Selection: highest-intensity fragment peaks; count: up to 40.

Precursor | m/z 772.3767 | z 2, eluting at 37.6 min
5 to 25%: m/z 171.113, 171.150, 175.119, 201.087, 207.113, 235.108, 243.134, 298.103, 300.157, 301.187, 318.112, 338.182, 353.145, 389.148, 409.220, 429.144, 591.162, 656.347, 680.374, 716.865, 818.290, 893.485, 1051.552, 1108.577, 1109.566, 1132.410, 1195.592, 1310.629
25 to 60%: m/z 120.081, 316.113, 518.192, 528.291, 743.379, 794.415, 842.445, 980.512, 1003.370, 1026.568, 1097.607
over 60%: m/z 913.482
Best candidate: EADMAIAVSQPQAGR [0.99]
PTMs: none | Formula: C63H106N20O23S | Theoretical neutral mass: 1542.7460 Da | Taxon: Paracoccus denitrificans | Precursor neutral mass: 1542.739 Da
Ions assigned: [(175.119, "y1+"), (528.291, "y5+"), (656.347, "y6+"), (743.379, "y7+"), (842.445, "y8+"), (913.482, "y9+"), (1026.568, "y10+"), (1097.607, "y11+"), (201.087, "b2+"), (316.113, "b3+"), (518.192, "b5+"), (298.103, "b3-H2O+"), (429.144, "b4-H2O+"), (171.113, "int(AV)"), (318.112, "int(ADM)"), (389.148, "int(ADMA)")]

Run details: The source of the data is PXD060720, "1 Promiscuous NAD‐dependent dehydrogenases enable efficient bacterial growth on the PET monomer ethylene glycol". Sample species: Paracoccus denitrificans SD1. The sample: material: cells. Digestion: trypsin. The spectra come from Orbitrap Exploris 480, and fragmentation was by HCD.